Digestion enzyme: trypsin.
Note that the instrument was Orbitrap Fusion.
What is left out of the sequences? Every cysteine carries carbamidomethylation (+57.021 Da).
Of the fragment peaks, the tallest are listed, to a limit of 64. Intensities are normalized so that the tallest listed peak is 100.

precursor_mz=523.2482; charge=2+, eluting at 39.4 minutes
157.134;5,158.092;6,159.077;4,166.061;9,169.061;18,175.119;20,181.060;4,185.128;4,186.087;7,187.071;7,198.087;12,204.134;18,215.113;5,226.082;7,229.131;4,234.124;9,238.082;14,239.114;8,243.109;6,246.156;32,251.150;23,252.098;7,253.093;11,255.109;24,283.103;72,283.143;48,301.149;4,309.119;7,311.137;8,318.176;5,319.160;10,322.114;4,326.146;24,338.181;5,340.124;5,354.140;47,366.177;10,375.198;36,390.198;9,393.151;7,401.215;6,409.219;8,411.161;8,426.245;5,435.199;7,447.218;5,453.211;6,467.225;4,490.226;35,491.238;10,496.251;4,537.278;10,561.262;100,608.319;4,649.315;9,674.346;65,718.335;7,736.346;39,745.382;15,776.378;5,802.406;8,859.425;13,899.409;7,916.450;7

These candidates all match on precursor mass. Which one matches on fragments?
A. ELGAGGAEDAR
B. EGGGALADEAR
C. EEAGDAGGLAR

Answer: B

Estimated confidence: 99%
Annotation: 157.134 internal AL-CO | 158.092 y1-NH3 | 159.077 a2 | 169.061 b2-H2O | 175.119 y1 | 185.128 internal AL | 186.087 internal GGA | 187.071 b2 | 226.082 b3-H2O | 229.131 y2-NH3 | 243.109 internal GGGA | 246.156 y2 | 283.103 b4-H2O | 354.140 b5-H2O | 375.198 y3 | 467.225 b6-H2O | 490.226 y4 | 561.262 y5 | 674.346 y6 | 745.382 y7 | 802.406 y8 | 859.425 y9 | 916.450 y10
Further peaks fit a co-eluting peptide: FYSGTTADGK [z=2] - 204.134 y2 | 311.137 b2 | 319.160 y3 | 390.198 y4 | 649.315 y7 | 736.346 y8 | 899.409 y9